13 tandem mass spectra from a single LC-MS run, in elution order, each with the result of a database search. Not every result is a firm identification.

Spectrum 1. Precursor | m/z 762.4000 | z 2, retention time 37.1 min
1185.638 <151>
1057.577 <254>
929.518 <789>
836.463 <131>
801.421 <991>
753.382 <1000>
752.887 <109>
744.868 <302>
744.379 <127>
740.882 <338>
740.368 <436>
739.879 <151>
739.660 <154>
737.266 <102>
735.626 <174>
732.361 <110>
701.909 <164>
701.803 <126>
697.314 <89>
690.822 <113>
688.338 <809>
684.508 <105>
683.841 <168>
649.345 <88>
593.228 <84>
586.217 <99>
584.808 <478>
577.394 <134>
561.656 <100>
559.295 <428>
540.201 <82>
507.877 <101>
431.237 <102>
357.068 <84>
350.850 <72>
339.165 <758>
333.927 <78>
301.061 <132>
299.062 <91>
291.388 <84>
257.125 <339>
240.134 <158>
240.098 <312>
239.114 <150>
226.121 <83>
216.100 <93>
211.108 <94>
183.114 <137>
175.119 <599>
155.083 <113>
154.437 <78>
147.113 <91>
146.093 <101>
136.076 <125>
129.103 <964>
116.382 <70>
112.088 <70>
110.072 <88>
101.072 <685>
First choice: [-17.0265]-QVQQQKLEQQQR
Probability: 99%
Modifications: cyclisation to pyroglutamate on the N-terminus
Intensity explained: 48%
Annotation: 101.072 Imm-Q, 112.088 Imm-R-NH3, 175.119 y1, 183.114 a2, 211.108 b2, 257.125 QQ internal, 339.165 b3, 431.237 y3, 559.295 y4, 584.808 y9-NH3++, 688.338 y5, 801.421 y6, 836.463 b7, 929.518 y7, 1057.577 y8, 1185.638 y9

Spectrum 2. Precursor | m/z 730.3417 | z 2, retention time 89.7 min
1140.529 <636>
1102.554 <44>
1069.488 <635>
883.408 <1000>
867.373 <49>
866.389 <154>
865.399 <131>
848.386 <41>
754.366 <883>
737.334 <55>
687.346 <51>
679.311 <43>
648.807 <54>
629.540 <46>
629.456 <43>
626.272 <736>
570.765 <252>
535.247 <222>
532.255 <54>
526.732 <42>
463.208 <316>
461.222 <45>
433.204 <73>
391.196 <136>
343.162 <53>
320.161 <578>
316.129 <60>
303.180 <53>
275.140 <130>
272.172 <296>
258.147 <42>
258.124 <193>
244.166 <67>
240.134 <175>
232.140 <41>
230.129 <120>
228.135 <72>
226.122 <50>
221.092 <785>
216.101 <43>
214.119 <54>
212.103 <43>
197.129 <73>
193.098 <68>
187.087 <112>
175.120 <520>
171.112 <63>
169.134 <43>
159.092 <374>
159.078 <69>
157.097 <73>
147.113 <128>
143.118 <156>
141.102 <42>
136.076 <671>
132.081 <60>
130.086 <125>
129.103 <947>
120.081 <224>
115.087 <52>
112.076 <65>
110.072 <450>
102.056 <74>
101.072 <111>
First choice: YGVAWEKYC[+57.0215]QR
Probability: 99%
Modifications: carbamidomethylation on C9
Intensity explained: 80%
Annotation: 101.072 Imm-Q, 102.056 Imm-E, 129.103 GV-CO internal, 136.076 Imm-Y, 143.118 VA-CO internal, 157.097 GV internal, 159.092 Imm-W, 171.112 VA internal, 175.120 y1, 193.098 a2, 221.092 b2, 228.135 GVA internal, 230.129 AW-CO internal, 240.134 EK-H2O internal, 258.124 AW internal, 258.147 EK internal, 303.180 y2, 316.129 WE internal, 320.161 b3, 391.196 b4, 433.204 y6-H2O++, 463.208 y3, 526.732 y7-NH3++, 535.247 y7++, 570.765 y8++, 626.272 y4, 648.807 y10++, 737.334 y5-NH3, 754.366 y5, 865.399 y6-H2O, 866.389 y6-NH3, 883.408 y6, 1069.488 y7, 1140.529 y8

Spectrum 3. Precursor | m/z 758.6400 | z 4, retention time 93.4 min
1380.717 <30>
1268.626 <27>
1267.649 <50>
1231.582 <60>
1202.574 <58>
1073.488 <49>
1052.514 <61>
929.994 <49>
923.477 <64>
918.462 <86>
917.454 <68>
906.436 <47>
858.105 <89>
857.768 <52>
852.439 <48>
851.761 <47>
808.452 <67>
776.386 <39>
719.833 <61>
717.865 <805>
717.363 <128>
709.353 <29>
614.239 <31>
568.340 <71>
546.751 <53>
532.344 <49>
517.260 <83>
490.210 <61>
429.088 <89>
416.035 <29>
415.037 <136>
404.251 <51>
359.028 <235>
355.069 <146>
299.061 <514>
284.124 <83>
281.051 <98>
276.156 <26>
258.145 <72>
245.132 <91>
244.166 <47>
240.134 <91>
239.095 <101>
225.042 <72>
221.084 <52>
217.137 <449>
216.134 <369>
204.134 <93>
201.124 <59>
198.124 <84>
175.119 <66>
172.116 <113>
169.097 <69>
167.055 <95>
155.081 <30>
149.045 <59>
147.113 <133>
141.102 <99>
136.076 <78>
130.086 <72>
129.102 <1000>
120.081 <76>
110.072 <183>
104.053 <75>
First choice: MISKPADSQDVHELVLSKEDFEKKEK selected as M+1
Probability: 90%
Modifications: none
Intensity explained: 41%
Annotation: 104.053 Imm-M, 110.072 Imm-H, 120.081 Imm-F, 129.102 y1-H2O, 130.086 y1-NH3, 147.113 y1, 217.137 a2, 245.132 b2, 258.145 y2-H2O, 276.156 y2, 284.124 PAD internal, 404.251 y3, 532.344 y4, 614.239 PADSQD internal, 719.833 b13++, 776.386 b14++, 808.452 y6, 857.768 y22+++, 858.105 y22+++ isotope, 917.454 b17-NH3++, 923.477 y7, 929.994 y15++, 1052.514 y8, 1073.488 b10, 1267.649 y10, 1380.717 y11

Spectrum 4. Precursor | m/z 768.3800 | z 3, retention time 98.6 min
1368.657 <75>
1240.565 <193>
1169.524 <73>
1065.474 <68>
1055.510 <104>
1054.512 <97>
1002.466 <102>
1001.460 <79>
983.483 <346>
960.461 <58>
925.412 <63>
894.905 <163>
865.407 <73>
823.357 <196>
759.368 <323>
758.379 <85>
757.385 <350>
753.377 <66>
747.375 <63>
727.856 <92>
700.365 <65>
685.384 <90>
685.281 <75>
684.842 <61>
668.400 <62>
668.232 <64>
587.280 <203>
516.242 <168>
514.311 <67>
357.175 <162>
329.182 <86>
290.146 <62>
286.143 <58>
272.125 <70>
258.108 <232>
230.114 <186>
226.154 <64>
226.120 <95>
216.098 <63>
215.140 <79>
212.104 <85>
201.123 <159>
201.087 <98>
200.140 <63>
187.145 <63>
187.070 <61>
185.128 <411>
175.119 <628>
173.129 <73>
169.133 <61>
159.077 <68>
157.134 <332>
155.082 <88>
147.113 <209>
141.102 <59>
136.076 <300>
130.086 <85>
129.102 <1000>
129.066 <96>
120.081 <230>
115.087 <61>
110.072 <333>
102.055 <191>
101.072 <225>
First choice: LAEASASAAYKADAPEGLAPEDR
Probability: 99%
Modifications: none
Intensity explained: 40%
Annotation: 102.055 Imm-E, 136.076 Imm-Y, 157.134 a2, 175.119 y1, 185.128 b2, 212.104 ASA-H2O internal, 230.114 ASA internal, 258.108 ADA internal, 272.125 AEA internal, 290.146 y2, 516.242 y4, 587.280 y5, 684.842 y13++, 700.365 y6, 757.385 y7, 983.483 y9, 1054.512 y10, 1055.510 y10 isotope

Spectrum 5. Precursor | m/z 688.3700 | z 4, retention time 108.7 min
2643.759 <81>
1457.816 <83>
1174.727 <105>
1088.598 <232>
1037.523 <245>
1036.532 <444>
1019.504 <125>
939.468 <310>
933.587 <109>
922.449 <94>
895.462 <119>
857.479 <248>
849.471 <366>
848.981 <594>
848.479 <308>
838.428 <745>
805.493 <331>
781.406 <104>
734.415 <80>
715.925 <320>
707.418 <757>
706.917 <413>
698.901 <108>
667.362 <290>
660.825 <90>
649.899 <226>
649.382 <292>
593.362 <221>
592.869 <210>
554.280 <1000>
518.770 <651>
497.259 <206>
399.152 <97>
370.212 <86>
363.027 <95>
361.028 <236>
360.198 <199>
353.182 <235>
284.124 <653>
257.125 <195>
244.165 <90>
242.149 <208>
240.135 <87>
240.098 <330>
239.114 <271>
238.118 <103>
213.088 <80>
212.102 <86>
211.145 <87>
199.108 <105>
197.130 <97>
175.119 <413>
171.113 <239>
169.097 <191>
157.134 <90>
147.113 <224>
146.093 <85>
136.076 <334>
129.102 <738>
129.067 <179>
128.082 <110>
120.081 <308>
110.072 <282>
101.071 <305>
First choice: QQLQKPRPIILDPADPTGNLGHNAR selected as M+1
Probability: 90%
Modifications: none
Intensity explained: 69%
Annotation: 101.071 a1, 110.072 Imm-H, 169.097 PA internal, 171.113 LG internal, 175.119 y1, 199.108 PT internal, 211.145 PI internal, 213.088 DP internal, 239.114 b2-H2O, 240.098 b2-NH3, 242.149 QL internal, 257.125 b2, 284.124 DPA internal, 353.182 b3-NH3, 360.198 y3, 370.212 b3, 399.152 DPAD internal, 497.259 y4, 518.770 y10++, 554.280 y5, 592.869 b10-H2O++, 593.362 b10-NH3++, 649.899 b11-NH3++, 667.362 y6, 706.917 b12-H2O++, 707.418 b12-NH3++, 715.925 b12++, 781.406 y7, 838.428 y8, 848.479 b15-H2O++, 848.981 b15-NH3++, 857.479 b15++, 922.449 y9-NH3, 939.468 y9, 1019.504 y10-NH3, 1036.532 y10

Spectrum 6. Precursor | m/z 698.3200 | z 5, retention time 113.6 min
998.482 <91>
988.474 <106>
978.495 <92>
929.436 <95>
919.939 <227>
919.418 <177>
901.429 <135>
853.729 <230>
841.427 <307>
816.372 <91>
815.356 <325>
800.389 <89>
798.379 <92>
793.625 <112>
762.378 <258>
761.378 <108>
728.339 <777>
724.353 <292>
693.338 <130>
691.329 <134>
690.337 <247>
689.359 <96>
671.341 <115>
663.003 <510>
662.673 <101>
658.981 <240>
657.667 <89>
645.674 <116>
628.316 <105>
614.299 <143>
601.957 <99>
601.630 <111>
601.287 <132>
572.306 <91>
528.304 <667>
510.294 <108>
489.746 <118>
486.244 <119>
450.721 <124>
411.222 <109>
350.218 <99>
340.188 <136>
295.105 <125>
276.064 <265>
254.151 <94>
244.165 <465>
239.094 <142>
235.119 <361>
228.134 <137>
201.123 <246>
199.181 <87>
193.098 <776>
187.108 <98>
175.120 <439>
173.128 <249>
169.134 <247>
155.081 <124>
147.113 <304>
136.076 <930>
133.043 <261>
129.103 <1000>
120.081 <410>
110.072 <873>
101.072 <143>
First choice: GYPHLC[+57.0215]SIC[+57.0215]DLPVHSN[+0.9840]KEWSQHINGASHSR
Probability: 85%
Modifications: carbamidomethylation on C6, carbamidomethylation on C9 and deamidation on N16
Intensity explained: 41%
Annotation: 101.072 Imm-Q, 110.072 Imm-H, 133.043 Imm-C(cam), 136.076 Imm-Y, 175.120 y1, 193.098 a2, 486.244 y4, 489.746 y9++, 614.299 y6, 690.337 y12++, 728.339 y7, 762.378 y20+++, 815.356 b7, 816.372 b14-H2O++, 841.427 y8, 919.939 y16++, 978.495 y9, 988.474 y17++

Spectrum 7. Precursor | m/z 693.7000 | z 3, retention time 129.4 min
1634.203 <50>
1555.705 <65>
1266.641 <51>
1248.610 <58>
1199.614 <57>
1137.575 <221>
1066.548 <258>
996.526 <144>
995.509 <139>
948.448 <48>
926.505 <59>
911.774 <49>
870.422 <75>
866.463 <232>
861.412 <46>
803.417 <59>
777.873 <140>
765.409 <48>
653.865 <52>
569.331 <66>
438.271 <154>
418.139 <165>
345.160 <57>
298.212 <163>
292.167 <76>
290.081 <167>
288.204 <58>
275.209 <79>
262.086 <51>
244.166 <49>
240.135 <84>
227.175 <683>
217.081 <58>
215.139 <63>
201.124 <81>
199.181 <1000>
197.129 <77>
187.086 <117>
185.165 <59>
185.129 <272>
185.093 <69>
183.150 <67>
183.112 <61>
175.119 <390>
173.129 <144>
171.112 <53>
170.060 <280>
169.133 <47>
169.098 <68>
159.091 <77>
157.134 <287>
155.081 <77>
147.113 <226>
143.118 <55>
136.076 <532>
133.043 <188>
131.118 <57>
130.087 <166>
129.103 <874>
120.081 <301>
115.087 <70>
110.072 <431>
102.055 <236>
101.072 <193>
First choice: ILLAIC[+57.0215]EQ[+0.9840]AAETNNVYKK
Probability: 95%
Modifications: carbamidomethylation on C6 and deamidation on Q8
Intensity explained: 54%
Annotation: 102.055 Imm-E, 129.103 y1-H2O, 130.087 y1-NH3, 133.043 Imm-C(cam), 136.076 Imm-Y, 147.113 y1, 199.181 a2, 227.175 b2, 275.209 y2, 298.212 LLA internal, 345.160 AIC[+57.0215] internal, 438.271 y3, 861.412 y15-H2O++, 866.463 y7, 870.422 y15++, 995.509 y8, 996.526 b9-NH3, 1066.548 y9, 1137.575 y10, 1248.610 y11-H2O, 1266.641 y11, 1555.705 y13

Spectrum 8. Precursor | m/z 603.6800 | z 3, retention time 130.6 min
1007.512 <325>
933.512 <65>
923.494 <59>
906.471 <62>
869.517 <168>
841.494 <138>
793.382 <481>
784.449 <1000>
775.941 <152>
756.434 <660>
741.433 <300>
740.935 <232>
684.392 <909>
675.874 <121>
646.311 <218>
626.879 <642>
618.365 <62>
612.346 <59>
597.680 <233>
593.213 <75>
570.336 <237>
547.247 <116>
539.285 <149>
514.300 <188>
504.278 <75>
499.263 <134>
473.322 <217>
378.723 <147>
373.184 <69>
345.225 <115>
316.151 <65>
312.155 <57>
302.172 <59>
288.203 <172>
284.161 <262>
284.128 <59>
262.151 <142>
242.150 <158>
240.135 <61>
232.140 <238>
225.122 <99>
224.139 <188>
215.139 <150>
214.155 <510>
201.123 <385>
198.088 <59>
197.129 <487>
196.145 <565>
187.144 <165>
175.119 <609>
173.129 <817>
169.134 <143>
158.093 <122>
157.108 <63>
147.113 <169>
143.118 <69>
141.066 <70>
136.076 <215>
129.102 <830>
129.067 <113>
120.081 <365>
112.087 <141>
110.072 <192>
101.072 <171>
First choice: QLSLDINRLPGEKLGR
Probability: 99%
Modifications: none
Intensity explained: 60%
Annotation: 101.072 a1, 112.087 Imm-R-NH3, 157.108 y1-H2O, 158.093 y1-NH3, 173.129 LS-CO internal, 175.119 y1, 201.123 LS internal, 214.155 a2, 224.139 b2-H2O, 225.122 b2-NH3, 232.140 y2, 242.150 b2, 312.155 b3-NH3, 316.151 SLD internal, 345.225 y3, 378.723 y7++, 473.322 y4, 499.263 DINR internal, 539.285 b5-H2O, 570.336 y10++, 597.680 precursor-H2O+++, 618.365 y11-NH3++, 626.879 y11++, 675.874 y12-NH3++, 684.392 y12++, 740.935 y13++, 741.433 y13++ isotope, 756.434 y7, 775.941 y14-NH3++, 784.449 y14++, 869.517 y8, 923.494 b8-NH3

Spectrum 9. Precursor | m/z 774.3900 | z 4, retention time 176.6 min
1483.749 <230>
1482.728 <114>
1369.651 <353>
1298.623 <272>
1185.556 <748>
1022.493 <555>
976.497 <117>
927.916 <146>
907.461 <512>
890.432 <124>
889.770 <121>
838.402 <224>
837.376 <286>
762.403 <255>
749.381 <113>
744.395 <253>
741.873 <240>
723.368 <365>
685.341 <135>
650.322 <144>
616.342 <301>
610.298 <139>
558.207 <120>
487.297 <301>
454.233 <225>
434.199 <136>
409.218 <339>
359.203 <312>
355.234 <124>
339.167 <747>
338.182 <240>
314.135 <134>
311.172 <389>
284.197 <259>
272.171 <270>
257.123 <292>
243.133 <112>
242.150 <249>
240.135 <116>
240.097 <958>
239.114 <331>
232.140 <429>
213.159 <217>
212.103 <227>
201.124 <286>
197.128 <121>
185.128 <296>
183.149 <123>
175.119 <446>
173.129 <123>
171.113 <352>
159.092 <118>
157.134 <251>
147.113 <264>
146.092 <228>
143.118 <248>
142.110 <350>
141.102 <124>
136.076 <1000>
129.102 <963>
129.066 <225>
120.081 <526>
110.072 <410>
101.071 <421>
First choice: QQVAPTDDETGKELVLALYDYQEKSPR selected as M+1
Probability: 90%
Modifications: none
Intensity explained: 61%
Annotation: 101.071 a1, 136.076 Imm-Y, 143.118 VA-CO internal, 157.134 LA-CO internal, 171.113 VA internal, 175.119 y1, 185.128 LA internal, 213.159 LV internal, 239.114 b2-H2O, 240.097 b2-NH3, 243.133 EL internal, 257.123 b2, 272.171 y2, 284.197 VLA internal, 314.135 PTD internal, 338.182 b3-H2O, 339.167 b3-NH3, 359.203 y3, 409.218 b4-H2O, 454.233 y7++, 487.297 y4, 558.207 PTDDE internal, 616.342 y5, 685.341 y11++, 741.873 y12++, 744.395 y6, 837.376 b8-H2O, 889.770 y23+++, 890.432 y7-NH3, 907.461 y7, 1022.493 y8, 1185.556 y9, 1298.623 y10, 1369.651 y11

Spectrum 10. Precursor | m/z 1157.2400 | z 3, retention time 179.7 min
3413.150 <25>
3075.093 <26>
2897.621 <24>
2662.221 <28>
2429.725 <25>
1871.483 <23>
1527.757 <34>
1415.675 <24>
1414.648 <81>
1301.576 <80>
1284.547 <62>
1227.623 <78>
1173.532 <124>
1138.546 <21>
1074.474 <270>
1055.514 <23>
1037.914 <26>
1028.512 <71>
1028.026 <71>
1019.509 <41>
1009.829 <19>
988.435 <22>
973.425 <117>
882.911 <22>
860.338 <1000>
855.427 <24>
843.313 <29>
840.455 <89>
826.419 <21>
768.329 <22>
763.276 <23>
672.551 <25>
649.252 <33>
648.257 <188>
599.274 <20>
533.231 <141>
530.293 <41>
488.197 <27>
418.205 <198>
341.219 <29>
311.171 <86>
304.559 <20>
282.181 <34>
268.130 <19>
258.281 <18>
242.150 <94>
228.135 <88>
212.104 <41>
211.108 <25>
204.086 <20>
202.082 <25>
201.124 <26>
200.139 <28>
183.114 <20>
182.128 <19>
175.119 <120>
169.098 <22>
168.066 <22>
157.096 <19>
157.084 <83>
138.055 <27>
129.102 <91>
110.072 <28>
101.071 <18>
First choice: KINSSPNVNTTASGVEDLNIIQVTIPDDDNER selected as M+1
Probability: 65%
Other possibilities: KINSSPNVNTTASGVEDLN[+0.9840]IIQVTIPDDDNER (prob. 20%)
The extra dalton could be deamidation or an isotope peak.
Annotation (first sequence): 101.071 Imm-Q, 129.102 GV-CO internal, 157.096 GV internal, 175.119 y1, 183.114 VT-H2O internal, 200.139 IN-CO internal, 201.124 VT internal, 202.082 NS internal, 212.104 PN internal, 228.135 IN internal, 242.150 IQ internal, 311.171 PNV internal, 341.219 LNI internal, 418.205 y3, 530.293 b5, 533.231 y4, 648.257 y5, 763.276 y6, 840.455 b8, 843.313 y7-NH3, 860.338 y7, 973.425 y8, 1019.509 b20-NH3++, 1028.026 b20++, 1074.474 y9, 1173.532 y10, 1227.623 b12, 1284.547 y11-NH3, 1301.576 y11, 1527.757 y13

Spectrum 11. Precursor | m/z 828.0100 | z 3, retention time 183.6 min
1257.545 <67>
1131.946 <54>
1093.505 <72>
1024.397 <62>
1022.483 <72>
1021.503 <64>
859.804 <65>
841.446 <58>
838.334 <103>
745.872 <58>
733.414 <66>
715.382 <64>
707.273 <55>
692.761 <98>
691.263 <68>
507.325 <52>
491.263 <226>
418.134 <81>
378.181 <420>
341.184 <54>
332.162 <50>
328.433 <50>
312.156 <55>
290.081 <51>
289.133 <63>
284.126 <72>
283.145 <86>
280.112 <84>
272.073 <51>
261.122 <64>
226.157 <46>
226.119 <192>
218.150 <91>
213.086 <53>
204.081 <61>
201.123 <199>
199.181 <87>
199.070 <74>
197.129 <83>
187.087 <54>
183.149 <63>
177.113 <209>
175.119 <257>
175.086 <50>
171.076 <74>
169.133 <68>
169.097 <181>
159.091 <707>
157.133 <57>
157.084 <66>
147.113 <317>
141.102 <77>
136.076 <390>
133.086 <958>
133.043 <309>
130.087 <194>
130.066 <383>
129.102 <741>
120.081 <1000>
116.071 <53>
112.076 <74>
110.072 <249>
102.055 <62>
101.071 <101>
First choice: C[+57.0215]KESADFWC[+57.0215]FEC[+57.0215]EQ[+0.9840]LLC[+57.0215]AK
Probability: 75%
Other possibilities: C[+57.0215]KESADFWC[+57.0215]FEC[+57.0215]EQLLC[+57.0215]AK selected as M+1 (prob. 10%)
The extra dalton could be deamidation or an isotope peak.
Annotation (first sequence): 102.055 Imm-E, 120.081 Imm-F, 129.102 y1-H2O, 130.087 y1-NH3, 133.043 a1, 147.113 y1, 159.091 Imm-W, 201.123 y2-NH3, 218.150 y2, 280.112 b5-NH3++, 289.133 b2, 378.181 y3, 491.263 y4, 691.263 b6, 838.334 b7, 1022.483 y8, 1024.397 y16-NH3++

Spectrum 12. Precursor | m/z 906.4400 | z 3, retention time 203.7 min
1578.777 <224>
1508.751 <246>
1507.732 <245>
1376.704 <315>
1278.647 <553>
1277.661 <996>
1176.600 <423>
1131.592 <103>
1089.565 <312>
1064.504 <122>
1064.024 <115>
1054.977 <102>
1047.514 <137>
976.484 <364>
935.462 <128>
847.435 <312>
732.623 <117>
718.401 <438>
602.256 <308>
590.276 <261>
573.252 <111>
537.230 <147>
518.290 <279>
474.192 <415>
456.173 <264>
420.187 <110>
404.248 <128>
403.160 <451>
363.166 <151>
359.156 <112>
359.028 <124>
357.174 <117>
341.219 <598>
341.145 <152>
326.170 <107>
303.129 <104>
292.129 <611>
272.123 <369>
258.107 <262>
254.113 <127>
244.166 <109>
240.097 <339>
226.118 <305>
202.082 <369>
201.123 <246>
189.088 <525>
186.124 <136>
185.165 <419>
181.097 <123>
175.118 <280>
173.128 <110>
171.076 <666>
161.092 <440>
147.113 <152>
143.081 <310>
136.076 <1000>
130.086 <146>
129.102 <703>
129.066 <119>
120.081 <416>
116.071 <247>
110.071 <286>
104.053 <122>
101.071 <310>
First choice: TSTSNVEQYQAMVTSLEESLNKEK selected as M+1
Probability: 90%
Modifications: none
Intensity explained: 65%
Annotation: 101.071 Imm-Q, 104.053 Imm-M, 129.102 y1-H2O, 130.086 y1-NH3, 136.076 Imm-Y, 147.113 y1, 161.092 a2, 171.076 b2-H2O, 173.128 VT-CO internal, 189.088 b2, 201.123 VT internal, 202.082 SN internal, 240.097 EQ-H2O internal, 258.107 EQ internal, 272.123 b3-H2O, 292.129 QY internal, 303.129 TSN internal, 357.174 VEQ internal, 359.156 b4-H2O, 363.166 YQA internal, 404.248 y3, 420.187 QYQ internal, 474.192 b5-NH3, 518.290 y4, 573.252 b6-NH3, 590.276 b6, 718.401 y6, 847.435 y7, 935.462 y16++, 976.484 y8, 1064.024 y18++, 1089.565 y9, 1176.600 y10, 1277.661 y11, 1376.704 y12, 1507.732 y13, 1578.777 y14

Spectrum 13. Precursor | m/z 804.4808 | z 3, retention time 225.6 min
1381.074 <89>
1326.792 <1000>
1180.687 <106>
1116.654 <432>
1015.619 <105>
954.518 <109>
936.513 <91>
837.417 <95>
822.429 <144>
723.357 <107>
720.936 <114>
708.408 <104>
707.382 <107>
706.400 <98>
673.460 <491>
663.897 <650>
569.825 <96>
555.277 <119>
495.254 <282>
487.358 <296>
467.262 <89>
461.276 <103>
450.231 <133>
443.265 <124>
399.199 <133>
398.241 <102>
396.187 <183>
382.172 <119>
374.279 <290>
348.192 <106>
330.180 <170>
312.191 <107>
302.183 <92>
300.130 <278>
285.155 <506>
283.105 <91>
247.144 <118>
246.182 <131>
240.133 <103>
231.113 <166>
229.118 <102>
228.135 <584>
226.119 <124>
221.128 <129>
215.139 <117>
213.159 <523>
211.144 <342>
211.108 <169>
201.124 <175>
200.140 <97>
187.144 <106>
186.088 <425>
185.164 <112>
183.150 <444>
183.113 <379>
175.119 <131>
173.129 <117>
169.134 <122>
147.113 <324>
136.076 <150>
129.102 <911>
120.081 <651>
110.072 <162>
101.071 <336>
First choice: LNGQVLVFTLPLTDQVSVIKVK
Probability: 90%
Modifications: none
Intensity explained: 74%
Annotation: 101.071 Imm-Q, 120.081 Imm-F, 129.102 y1-H2O, 147.113 y1, 183.150 LP-CO internal, 185.164 VL-CO internal, 186.088 GQ internal, 187.144 TL-CO internal, 200.140 a2, 211.108 b2-NH3, 211.144 LP internal, 213.159 VL internal, 215.139 TL internal, 228.135 b2, 246.182 y2, 247.144 VF internal, 285.155 b3, 300.130 NGQ internal, 312.191 TLP internal, 330.180 VFT-H2O internal, 348.192 VFT internal, 374.279 y3, 396.187 b4-NH3, 398.241 GQVL internal, 399.199 NGQV internal, 461.276 LVFT internal, 487.358 y4, 495.254 b5-NH3, 555.277 PLTDQ internal, 663.897 y12++, 673.460 y6, 1015.619 y9, 1116.654 y10, 1326.792 y12

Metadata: The sample under study is from Homo sapiens. Sample conditions: material: peripheral blood mononuclear cells; treatment: untreated control; extract: nuclear proteins; method: Q Exactive LC-MS/MS. Proteolytic enzyme: trypsin. Tandem mass spectra were obtained by HCD.